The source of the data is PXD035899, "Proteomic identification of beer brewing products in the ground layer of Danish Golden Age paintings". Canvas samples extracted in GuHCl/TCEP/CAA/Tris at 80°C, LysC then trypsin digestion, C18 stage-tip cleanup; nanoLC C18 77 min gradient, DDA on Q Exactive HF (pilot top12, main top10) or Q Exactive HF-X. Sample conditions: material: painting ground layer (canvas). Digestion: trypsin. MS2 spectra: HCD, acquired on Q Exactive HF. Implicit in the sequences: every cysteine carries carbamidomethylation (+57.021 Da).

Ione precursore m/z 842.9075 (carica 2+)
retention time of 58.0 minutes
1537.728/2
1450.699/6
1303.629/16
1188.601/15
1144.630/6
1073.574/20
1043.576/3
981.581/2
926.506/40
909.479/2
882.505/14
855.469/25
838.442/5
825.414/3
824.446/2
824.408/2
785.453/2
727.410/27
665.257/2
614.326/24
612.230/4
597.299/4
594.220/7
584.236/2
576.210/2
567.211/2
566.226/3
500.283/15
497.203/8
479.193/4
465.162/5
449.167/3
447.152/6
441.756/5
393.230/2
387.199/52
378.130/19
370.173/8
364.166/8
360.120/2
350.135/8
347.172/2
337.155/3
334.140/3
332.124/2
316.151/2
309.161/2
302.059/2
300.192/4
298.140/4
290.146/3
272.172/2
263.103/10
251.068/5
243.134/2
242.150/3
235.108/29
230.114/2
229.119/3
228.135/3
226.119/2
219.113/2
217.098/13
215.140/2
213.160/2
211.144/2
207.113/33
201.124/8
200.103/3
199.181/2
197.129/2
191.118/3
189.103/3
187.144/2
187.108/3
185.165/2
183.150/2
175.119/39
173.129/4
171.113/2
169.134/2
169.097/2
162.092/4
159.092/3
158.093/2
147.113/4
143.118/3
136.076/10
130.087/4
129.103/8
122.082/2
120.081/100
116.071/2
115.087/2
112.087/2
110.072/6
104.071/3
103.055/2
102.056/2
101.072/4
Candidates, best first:
1) FSFDDFAQLNLPDR (99%)
Modified residues: none; Elemental formula: C77H109N19O24; Cleavages seen: 13 of 13; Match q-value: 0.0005; Observed mass: 1683.800 Da; Residues whose order the peaks leave open: none
Interpreted peaks:
imm. F	120.08
y3	387.20
y8	926.51
y1	175.12
a2	207.11
b2	235.11
y6	727.41
y7	855.47
y5	614.33
y9	1073.57
int FDD	378.13
y11	1303.63
y10	1188.60
y4	500.28
b2-H2O	217.10
int FD	263.10
y3-NH3	370.17
int SFD	350.14
b3-H2O	364.17
b4	497.20
b5-H2O	594.22
y12	1450.70
int SFDD	465.16
y7-NH3	838.44
b5	612.23
imm. Q	101.07
y5-NH3	597.30
b4-H2O	479.19
int QL	242.15
int DFA	334.14
int LN	228.14
int DDFA	449.17
int AQ	200.10
int FA-CO	191.12
y2	290.15
y8-NH3	909.48
y1-NH3	158.09
imm. R-NH3	112.09
int FAQ	347.17
y13	1537.73
int FA	219.11
int LP	211.14
int SFD-H2O	332.12
a5	584.24
int LP-CO	183.15